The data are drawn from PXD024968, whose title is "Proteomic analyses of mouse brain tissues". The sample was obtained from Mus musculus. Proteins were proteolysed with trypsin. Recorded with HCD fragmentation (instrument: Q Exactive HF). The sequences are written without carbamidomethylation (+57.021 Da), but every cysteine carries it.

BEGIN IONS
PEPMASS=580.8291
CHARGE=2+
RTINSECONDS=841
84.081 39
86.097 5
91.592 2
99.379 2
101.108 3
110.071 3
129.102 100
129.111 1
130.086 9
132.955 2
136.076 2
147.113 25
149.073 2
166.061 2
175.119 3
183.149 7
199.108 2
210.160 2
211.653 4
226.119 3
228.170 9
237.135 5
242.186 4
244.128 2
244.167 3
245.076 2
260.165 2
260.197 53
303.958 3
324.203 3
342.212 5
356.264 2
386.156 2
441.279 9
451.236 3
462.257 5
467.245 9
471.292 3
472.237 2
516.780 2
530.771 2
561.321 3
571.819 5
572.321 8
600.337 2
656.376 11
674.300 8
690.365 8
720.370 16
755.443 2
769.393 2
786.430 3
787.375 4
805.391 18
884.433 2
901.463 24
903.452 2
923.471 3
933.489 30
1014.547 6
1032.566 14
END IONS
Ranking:
- KVKDEVSDLK [firm, 99%]
PTMs: none | Intensity explained: 78% | Cleavages seen: 9 of 9 | Protein match: Nebulin (Neb, A0A571BF58) | Protein positions: 6261-6270 | Species: Mus musculus | Residues the ladder does not order: none
Fragment matches: {"imm K-NH3": 84.081, "imm L/I": 86.097, "a1": 101.108, "y1-H2O": 129.102, "y1-NH3": 130.086, "y1": 147.113, "b2-H2O": 210.160, "b2": 228.170, "y2-H2O": 242.186, "int KD": 244.128, "int DE": 245.076, "y2": 260.197, "b3": 356.264, "b8^2": 451.236, "y4": 462.257, "y8^2": 467.245, "b4": 471.292, "int VKDE": 472.237, "y9^2": 516.780, "y5": 561.321, "p-H2O^2": 571.819, "p-NH3^2": 572.321, "b5": 600.337, "y6": 690.365, "b7": 786.430, "y7-H2O": 787.375, "y7": 805.391, "b8-NH3": 884.433, "b8": 901.463, "y8": 933.489, "b9": 1014.547, "y9": 1032.566}